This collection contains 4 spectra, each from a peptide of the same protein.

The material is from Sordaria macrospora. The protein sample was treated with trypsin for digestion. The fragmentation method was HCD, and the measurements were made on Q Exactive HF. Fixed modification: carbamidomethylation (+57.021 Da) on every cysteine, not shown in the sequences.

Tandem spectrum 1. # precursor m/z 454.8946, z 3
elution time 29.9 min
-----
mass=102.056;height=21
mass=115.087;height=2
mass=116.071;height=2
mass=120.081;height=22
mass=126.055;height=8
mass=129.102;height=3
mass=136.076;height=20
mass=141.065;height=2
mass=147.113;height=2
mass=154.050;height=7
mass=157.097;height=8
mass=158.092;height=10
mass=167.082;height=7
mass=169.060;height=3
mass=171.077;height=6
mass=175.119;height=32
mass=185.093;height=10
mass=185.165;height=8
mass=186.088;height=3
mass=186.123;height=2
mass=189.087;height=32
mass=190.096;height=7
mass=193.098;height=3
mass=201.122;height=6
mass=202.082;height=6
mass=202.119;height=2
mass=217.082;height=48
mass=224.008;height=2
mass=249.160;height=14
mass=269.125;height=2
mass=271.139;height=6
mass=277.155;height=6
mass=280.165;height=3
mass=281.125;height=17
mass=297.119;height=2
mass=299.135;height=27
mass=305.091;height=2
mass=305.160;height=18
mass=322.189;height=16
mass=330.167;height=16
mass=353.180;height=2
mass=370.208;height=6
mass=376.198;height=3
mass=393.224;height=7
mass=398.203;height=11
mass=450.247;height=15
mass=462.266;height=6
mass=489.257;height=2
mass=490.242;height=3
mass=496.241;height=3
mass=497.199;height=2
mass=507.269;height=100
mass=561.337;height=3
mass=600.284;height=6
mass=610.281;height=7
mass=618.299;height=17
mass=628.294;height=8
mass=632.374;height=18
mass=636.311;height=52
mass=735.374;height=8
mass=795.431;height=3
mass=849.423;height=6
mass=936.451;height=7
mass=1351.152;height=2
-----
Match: SELPSNVEGGAFR (0.99)
Labelled peaks: 175.119 (y1), 322.189 (y2), 393.224 (y3), 450.247 (y4), 507.269 (y5), 636.311 (y6), 735.374 (y7), 849.423 (y8), 936.451 (y9), 217.082 (b2), 330.167 (b3), 628.294 (b6), 158.092 (y1-NH3), 305.160 (y2-NH3), 376.198 (y3-NH3), 490.242 (y5-NH3), 618.299 (y6-H2O), 496.241 (b5-H2O), 610.281 (b6-H2O), 189.087 (a2), 157.097 (PS-CO internal), 167.082 (PS-H2O internal), 185.093 (PS internal), 186.088 (GGA internal), 202.082 (SN internal), 281.125 (PSN-H2O internal), 299.135 (PSN internal), 398.203 (PSNV internal), 102.056 (imm. E), 120.081 (imm. F)

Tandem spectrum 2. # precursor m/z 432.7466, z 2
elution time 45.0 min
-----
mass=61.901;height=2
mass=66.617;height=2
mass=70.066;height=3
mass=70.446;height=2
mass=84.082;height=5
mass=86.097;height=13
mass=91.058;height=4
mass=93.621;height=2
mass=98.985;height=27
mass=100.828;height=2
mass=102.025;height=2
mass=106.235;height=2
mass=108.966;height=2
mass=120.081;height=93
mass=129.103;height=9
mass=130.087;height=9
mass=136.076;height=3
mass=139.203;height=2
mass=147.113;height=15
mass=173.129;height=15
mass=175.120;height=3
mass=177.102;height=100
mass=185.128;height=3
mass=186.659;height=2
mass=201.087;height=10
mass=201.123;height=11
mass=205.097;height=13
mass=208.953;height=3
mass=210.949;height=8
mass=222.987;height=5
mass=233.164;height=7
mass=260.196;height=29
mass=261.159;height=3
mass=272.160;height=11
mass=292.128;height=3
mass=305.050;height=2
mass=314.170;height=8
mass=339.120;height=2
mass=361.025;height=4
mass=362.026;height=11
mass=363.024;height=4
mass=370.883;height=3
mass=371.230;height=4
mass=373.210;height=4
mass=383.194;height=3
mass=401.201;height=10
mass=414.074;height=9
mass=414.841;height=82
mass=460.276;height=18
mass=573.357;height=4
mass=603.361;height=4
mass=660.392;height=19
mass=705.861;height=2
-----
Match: GFSLAELK (0.99)
Labelled peaks: 147.113 (y1), 260.196 (y2), 460.276 (y4), 573.357 (y5), 660.392 (y6), 205.097 (b2), 292.128 (b3), 129.103 (y1-H2O), 130.087 (y1-NH3), 371.230 (y3-H2O), 177.102 (a2), 173.129 (SL-CO internal), 185.128 (LA internal), 201.087 (AE internal), 201.123 (SL internal), 272.160 (SLA internal), 314.170 (LAE internal), 401.201 (SLAE internal), 84.082 (imm. K-NH3), 86.097 (imm. L/I), 120.081 (imm. F)

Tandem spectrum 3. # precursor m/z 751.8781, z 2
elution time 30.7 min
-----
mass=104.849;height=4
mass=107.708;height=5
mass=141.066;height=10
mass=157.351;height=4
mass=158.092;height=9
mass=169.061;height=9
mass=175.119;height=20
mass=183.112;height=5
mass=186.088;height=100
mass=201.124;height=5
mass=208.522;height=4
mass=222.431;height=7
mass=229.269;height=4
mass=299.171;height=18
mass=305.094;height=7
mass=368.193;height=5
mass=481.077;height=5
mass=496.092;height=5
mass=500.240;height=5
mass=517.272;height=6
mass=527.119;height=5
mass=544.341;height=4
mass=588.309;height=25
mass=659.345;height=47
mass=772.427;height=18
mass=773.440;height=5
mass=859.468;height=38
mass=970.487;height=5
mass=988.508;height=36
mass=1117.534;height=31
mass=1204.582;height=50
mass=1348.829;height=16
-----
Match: ANLSEESLAANVER (0.99)
Labelled peaks: 175.119 (y1), 517.272 (y4), 588.309 (y5), 659.345 (y6), 772.427 (y7), 859.468 (y8), 988.508 (y9), 1117.534 (y10), 1204.582 (y11), 186.088 (b2), 299.171 (b3), 500.240 (y4-NH3), 970.487 (y9-H2O), 169.061 (b2-NH3), 368.193 (b4-H2O), 158.092 (a2), 183.112 (LS-H2O internal), 201.124 (LS internal)

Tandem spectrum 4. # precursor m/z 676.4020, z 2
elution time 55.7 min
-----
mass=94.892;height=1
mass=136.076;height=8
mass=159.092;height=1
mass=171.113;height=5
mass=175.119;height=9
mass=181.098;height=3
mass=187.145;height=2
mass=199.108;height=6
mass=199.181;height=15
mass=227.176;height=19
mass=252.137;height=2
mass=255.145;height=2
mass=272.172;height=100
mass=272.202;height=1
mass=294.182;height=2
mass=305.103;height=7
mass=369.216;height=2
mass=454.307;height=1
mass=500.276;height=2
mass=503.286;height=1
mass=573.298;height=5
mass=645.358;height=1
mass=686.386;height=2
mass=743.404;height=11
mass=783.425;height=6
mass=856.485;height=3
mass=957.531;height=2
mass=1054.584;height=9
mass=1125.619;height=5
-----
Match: LLAPTIGISVDPR (0.99)
Labelled peaks: 175.119 (y1), 272.172 (y2), 573.298 (y5), 686.386 (y6), 743.404 (y7), 856.485 (y8), 957.531 (y9), 1054.584 (y10), 1125.619 (y11), 227.176 (b2), 255.145 (y2-NH3), 199.181 (a2), 171.113 (IG internal), 181.098 (PT-H2O internal), 199.108 (PT internal), 369.216 (PTIG internal)

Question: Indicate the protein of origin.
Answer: 60S ribosomal protein L13 (SMACR_12601, A0A8S8ZXY5).

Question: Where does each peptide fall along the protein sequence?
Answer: GFSLAELK (74-81), LLAPTIGISVDPR (88-100), ANLSEESLAANVER (102-115), SELPSNVEGGAFR (171-183).

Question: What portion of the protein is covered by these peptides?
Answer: A total of 48 of 214 residues (22%).